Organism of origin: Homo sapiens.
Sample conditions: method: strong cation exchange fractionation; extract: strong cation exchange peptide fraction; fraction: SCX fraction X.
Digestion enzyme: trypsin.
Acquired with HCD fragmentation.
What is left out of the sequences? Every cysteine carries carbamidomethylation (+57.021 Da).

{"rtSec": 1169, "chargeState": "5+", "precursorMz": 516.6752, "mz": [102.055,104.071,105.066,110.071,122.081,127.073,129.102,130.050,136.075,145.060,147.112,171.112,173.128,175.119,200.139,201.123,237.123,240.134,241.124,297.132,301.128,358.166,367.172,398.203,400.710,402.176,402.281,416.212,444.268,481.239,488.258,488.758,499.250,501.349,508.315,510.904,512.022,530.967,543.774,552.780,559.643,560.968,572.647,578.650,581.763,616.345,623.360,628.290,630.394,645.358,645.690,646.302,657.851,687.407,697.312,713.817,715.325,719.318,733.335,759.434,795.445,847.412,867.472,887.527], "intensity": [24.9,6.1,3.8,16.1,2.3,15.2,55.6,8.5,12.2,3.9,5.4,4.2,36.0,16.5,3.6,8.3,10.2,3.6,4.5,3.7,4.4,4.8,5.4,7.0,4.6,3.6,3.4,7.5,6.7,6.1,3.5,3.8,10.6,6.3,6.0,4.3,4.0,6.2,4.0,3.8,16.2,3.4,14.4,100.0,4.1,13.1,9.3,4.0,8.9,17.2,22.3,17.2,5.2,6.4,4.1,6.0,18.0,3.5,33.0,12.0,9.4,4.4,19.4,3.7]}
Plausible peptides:
1. KAESTESIGSSEKTEKKEEVVKR, probability 99%
Modified residues: none
Elemental formula: C107H187N31O42
Monoisotopic mass: 2578.3450 Da
Error: -2.1 ppm
Explained intensity: 66%
Backbone bonds with an ion: 16 of 22
Source protein: Regulator of nonsense transcripts 3B (UPF3B, Q9BZI7)
Organism: Homo sapiens
Stretches of unproven order: K1-A2, E3-S4, T5-E6, S11-E12, T14-E15, V21-K22
Fragment assignments:
  102.06 E immonium
  145.06 int(GS)
  171.11 int(IG)
  173.13 int(SI-CO)
  175.12 y1
  200.14 b2
  201.12 int(SI)
  358.17 b7-H2O++
  367.17 b7++
  398.20 b4-H2O
  402.28 y3
  416.21 b4
  444.27 y7++
  499.25 b5-H2O
  501.35 y4
  508.32 y8++
  559.64 y14+++
  578.65 y15+++
  616.35 y16+++
  623.36 y10++
  628.29 b6-H2O
  630.39 y5
  645.36 y17+++
  645.69 y17+++ isotope
  646.30 b6
  687.41 y11++
  715.33 b7-H2O
  733.34 b7
  759.43 y6
  795.45 y13++
  867.47 y15++
  887.53 y7